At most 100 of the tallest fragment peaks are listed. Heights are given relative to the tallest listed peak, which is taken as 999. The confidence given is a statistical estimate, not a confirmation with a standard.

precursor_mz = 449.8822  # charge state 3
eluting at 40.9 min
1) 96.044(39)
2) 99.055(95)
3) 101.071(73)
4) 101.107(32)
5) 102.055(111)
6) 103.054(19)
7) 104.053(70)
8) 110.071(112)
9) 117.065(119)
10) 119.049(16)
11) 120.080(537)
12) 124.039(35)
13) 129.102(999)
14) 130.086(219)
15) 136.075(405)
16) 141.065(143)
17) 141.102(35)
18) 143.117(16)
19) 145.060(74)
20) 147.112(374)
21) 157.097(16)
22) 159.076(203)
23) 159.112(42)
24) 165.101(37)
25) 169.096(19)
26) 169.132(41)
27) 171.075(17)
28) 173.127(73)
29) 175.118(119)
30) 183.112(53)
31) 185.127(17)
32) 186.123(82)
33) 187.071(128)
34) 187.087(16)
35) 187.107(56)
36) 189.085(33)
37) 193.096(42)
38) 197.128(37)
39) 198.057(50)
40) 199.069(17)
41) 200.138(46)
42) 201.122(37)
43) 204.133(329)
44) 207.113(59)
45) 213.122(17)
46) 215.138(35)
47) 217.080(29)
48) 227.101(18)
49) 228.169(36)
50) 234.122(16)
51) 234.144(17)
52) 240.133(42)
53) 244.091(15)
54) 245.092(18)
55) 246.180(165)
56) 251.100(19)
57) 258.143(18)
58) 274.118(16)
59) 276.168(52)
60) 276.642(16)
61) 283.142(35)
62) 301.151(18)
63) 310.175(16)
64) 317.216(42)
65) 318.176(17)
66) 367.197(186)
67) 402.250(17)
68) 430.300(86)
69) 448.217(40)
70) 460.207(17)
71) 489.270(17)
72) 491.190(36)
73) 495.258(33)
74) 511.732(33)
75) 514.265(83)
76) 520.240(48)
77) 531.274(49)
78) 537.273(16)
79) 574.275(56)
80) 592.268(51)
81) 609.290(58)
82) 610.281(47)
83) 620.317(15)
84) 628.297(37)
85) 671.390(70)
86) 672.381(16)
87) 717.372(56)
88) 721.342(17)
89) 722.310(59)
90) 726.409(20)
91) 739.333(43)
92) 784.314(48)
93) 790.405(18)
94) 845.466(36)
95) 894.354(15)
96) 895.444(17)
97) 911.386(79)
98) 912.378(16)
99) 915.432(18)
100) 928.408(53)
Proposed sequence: GSFKGDQNFYGK
Confidence: near certain
Could also be: none found
Modifications: none | Formula: C61H86N16O19 | Monoisotopic mass: 1346.6255 Da | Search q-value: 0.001 | Measured neutral mass: 1346.625 Da
Annotated peaks: {"Q immonium": 101.071, "K immonium": 101.107, "a2": 117.065, "F immonium": 120.080, "y1-H2O": 129.102, "y1-NH3": 130.086, "Y immonium": 136.075, "b2": 145.060, "y1": 147.112, "y2-H2O": 186.123, "y2-NH3": 187.107, "y2": 204.133, "b3-H2O": 274.118, "int. KGD": 301.151, "y3": 367.197, "int. FKGD": 448.217, "y4": 514.265, "y9-NH3++": 520.240, "b6": 592.268, "y6-NH3": 739.333, "y8-NH3": 911.386, "y8": 928.408}

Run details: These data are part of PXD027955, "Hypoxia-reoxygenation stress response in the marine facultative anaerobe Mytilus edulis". Organism(s): Mytilus edulis. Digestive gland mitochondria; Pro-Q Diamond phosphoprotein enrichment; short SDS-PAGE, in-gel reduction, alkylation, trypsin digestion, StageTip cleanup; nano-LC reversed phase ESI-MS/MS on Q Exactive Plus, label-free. Sample conditions: material: digestive gland mitochondria; extract: phosphoprotein enrichment; treatment: hypoxia-reoxygenation (10 min anoxia, 15 min reoxygenation). The proteins underwent trypsin digestion.